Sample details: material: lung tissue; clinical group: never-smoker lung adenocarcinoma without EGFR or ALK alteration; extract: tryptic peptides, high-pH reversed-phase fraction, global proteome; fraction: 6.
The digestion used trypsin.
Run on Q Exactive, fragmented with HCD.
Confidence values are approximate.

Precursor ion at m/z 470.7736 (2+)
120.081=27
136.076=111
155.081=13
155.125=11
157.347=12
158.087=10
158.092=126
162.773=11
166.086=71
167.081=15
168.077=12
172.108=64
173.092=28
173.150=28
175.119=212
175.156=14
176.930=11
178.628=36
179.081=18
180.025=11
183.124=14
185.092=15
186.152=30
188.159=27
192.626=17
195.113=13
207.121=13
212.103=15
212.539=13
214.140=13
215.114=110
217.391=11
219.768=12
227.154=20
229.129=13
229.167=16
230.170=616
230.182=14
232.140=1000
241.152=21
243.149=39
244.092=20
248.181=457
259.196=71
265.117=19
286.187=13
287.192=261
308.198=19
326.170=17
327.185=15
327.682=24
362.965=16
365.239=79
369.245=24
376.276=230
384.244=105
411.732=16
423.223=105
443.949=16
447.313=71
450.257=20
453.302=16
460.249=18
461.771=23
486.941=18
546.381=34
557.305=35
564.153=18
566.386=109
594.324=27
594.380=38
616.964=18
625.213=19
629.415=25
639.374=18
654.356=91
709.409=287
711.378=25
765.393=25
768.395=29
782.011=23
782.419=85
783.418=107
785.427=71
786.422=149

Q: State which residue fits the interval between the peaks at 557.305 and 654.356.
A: The spacing of 97.051 matches proline (P), whose residue mass is 97.053.

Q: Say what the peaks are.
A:
175.119	y1 +R
232.140	y2 +G
460.249	y4 +LD
557.305	y5 +P
654.356	y6 +P
327.682	y6(2+)
287.192	b1 +[TMT6plex]-G
384.244	b2 +P
594.380	b4 +PL
709.409	b5 +D
158.092	y1-17
215.114	y2-17
259.196	a1
453.302	a3
566.386	a4
461.771	p-18(2+)
195.113	internal-PP
308.198	internal-PPL
326.170	internal-PLD
423.223	internal-PPLD
230.170	cleaved tag

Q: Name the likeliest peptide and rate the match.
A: [TMT6plex]-GPPLDGR
Conf.: 0.99
Alternatives: n/a

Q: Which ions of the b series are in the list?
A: b1, b2, b4 and b5.

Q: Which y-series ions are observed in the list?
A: y1, y2, y4, y5 and y6.